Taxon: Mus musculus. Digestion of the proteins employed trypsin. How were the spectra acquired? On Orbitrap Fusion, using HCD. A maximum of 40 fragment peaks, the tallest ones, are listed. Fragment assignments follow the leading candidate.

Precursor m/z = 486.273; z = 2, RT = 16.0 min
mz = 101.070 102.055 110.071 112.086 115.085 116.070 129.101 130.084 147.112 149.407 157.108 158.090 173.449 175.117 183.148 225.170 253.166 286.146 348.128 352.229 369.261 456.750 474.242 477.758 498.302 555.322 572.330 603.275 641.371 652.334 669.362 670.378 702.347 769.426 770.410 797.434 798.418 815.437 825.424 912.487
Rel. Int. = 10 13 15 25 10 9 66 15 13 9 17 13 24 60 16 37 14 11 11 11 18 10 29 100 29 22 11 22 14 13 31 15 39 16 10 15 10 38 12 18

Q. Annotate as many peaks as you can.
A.
* 175.117 = y1 +R
* 474.242 = y4 +GNQ
* 603.275 = y5 +E
* 702.347 = y6 +V
* 815.437 = y7 +L
* 369.261 = b3 +RLV
* 498.302 = b4 +E
* 555.322 = b5 +G
* 669.362 = b6 +N
* 797.434 = b7 +Q
* 157.108 = y1-H2O
* 158.090 = y1-NH3
* 286.146 = y2-NH3
* 798.418 = y7-NH3
* 253.166 = b2-NH3
* 352.229 = b3-NH3
* 652.334 = b6-NH3
* 641.371 = a6
* 769.426 = a7
* 477.758 = prec-NH3++
* 101.070 = Q immonium
* 102.055 = E immonium
* 112.086 = R-NH3 immonium

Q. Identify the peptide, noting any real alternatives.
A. RLVEGNQR
Reliability: 99%
Lower-ranked matches: nothing close

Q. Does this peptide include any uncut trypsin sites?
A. 1, namely after R1.